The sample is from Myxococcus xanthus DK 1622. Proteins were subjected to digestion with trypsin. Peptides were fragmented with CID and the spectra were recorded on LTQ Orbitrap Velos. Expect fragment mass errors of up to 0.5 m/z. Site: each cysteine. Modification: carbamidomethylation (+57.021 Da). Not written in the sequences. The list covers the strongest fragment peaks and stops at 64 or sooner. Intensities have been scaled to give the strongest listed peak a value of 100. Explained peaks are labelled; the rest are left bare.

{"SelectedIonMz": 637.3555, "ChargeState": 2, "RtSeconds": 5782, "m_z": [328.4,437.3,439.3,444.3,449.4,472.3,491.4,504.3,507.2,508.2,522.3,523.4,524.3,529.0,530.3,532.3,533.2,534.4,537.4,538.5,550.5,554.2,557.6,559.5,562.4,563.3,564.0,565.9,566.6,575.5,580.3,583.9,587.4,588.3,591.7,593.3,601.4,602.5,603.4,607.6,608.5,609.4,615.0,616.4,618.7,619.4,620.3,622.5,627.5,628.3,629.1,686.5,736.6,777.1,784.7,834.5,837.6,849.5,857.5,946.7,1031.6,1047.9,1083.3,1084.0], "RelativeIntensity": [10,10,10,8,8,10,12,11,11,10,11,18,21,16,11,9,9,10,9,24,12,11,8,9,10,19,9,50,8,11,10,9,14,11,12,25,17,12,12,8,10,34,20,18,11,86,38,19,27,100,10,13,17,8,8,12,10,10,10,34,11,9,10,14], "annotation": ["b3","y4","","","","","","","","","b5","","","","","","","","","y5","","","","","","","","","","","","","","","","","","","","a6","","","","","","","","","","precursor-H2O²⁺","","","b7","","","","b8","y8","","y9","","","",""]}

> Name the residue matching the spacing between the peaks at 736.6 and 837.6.
The residue matching the gap of 101.0 is threonine (T), residue mass 101.0.

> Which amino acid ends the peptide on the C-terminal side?
Alanine, symbol A.

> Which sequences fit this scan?
VDLPPLTTFVTA (prob. 98%)

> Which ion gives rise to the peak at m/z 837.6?
The peak at m/z 837.6 is the ion b8, which here means the first 8 residues (VDLPPLTT), charge 1+.

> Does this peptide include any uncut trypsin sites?
Missed sites: 0.